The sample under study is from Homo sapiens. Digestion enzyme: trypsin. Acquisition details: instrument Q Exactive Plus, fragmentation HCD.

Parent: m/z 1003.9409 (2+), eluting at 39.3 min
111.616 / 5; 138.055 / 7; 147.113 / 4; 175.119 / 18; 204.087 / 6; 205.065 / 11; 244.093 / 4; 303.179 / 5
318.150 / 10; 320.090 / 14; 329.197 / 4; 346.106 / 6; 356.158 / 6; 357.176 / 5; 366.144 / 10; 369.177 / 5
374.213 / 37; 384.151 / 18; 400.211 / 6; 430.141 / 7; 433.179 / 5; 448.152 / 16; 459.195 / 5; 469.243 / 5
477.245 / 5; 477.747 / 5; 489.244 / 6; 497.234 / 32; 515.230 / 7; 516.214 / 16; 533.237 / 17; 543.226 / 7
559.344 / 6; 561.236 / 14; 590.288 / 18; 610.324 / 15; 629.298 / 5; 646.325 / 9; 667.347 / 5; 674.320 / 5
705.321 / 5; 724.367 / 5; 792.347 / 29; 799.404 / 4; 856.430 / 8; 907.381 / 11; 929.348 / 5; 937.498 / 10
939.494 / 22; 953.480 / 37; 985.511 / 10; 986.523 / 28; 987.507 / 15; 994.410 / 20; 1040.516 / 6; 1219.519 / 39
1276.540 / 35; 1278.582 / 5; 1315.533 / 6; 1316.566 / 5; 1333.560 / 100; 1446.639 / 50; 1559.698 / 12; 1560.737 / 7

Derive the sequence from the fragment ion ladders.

Taking the precursor at m/z 1003.9409 with its charge of 2+, we get a neutral mass of 2005.867 Da.

y-ion ladder, read starting at the C-terminus, from H2O plus a proton (19.018):
y1 175.119: +156.101 = R
y2 303.179: +128.060 = Q
y3 374.213: +71.034 = A
y4 489.244: +115.031 = D
y5 590.288: +101.044 = T
y6 705.321: +115.033 = D
y7 792.347: +87.026 = S
y8 907.381: +115.034 = D
y9 994.410: +87.029 = S
y11 1219.519: +225.109 = a gap (could be P + Q, in either order)
y12 1276.540: +57.021 = G
y13 1333.560: +57.020 = G
y14 1446.639: +113.079 = L/I
Last y -> MH+ (whole peptide): 560.24 = a gap (residues unknown)

Take a proton (1.007) as the start and read the b series from the N-terminus:
b 244.093: +243.086 = a gap (could be D + Q, or E + N, or G + W, in either order)
b 448.152: +204.059 = a gap (could be G + M(+15.99), in either order)
b 561.236: +113.084 = L/I
b 674.320: +113.084 = L/I

Putting the steps together: [gap 243.086][gap 204.059]LLGG[gap 225.109]SDSDTDAQR. This is not a full sequence. L = Leu or Ile.

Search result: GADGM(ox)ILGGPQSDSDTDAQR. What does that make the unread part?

The gap of 243.086 is GAD, calculated 243.086.
The gap of 204.059 is GM(ox), calculated 204.057.
The gap of 225.109 is PQ, calculated 225.111.
Its calculated mass is 2005.865 Da, and the precursor gives 2005.867.

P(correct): 99%
Explained peaks:
mz,ion
175.119,y1+
205.065,int GM(ox)
244.093,b3+
303.179,y2+
318.150,int GM(ox)I
320.090,int DGM(ox)
374.213,y3+
384.151,b5-CH4SO+
430.141,b5-H2O+
433.179,int DGM(ox)I
448.152,b5+
489.244,y4+
497.234,b6-CH4SO+
533.237,a6+
543.226,b6-H2O+
561.236,b6+
590.288,y5+
646.325,a7+
674.320,b7+
705.321,y6+
724.367,b9-CH4SO+
792.347,y7+
907.381,y8+
994.410,y9+
1219.519,y11+
1276.540,y12+
1315.533,y13-H2O+
1333.560,y13+
1446.639,y14+
1559.698,y15+
Apparently also in the isolation window: HC(cam)DSINSDFGSESGGC(cam)GDSSPGPSASQGPR [z=3] - y8+ 799.404, y9+ 856.430, b8+ 929.348, y10+ 953.480, y11+ 1040.516